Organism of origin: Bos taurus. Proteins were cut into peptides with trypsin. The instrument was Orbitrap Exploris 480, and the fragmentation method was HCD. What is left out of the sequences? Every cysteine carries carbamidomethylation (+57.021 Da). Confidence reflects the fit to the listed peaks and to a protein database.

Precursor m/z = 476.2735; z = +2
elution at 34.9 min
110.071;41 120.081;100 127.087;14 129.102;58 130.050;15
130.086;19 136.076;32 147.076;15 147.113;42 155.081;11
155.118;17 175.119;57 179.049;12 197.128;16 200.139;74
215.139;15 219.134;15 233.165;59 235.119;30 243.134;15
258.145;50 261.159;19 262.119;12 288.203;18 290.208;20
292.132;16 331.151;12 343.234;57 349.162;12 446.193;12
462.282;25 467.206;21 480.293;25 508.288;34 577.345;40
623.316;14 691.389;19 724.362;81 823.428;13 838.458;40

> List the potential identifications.
IFNPHPVK
Certainty: almost certain, 99%
Other candidates: none in contention

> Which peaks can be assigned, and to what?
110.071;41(imm. H) 120.081;100(imm. F) 127.087;14(?) 129.102;58(y(1)-H2O) 130.050;15(?)
130.086;19(y(1)-NH3) 136.076;32(?) 147.076;15(?) 147.113;42(y(1)) 155.081;11(?)
155.118;17(?) 175.119;57(?) 179.049;12(?) 197.128;16(?) 200.139;74(?)
215.139;15(?) 219.134;15(?) 233.165;59(a(2)) 235.119;30(?) 243.134;15(?)
258.145;50(?) 261.159;19(b(2)) 262.119;12(?) 288.203;18(?) 290.208;20(?)
292.132;16(?) 331.151;12(?) 343.234;57(y(3)) 349.162;12(internal NPH) 446.193;12(?)
462.282;25(y(4)-H2O) 467.206;21(?) 480.293;25(y(4)) 508.288;34(?) 577.345;40(y(5))
623.316;14(?) 691.389;19(y(6)) 724.362;81(?) 823.428;13(?) 838.458;40(y(7))

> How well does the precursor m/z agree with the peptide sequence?
Theory gives m/z 476.2742; the error is then -1.4 ppm.

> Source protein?
Bardet-Biedl syndrome 9 (BBS9, A0AAA9S9K9), residues 51 to 58.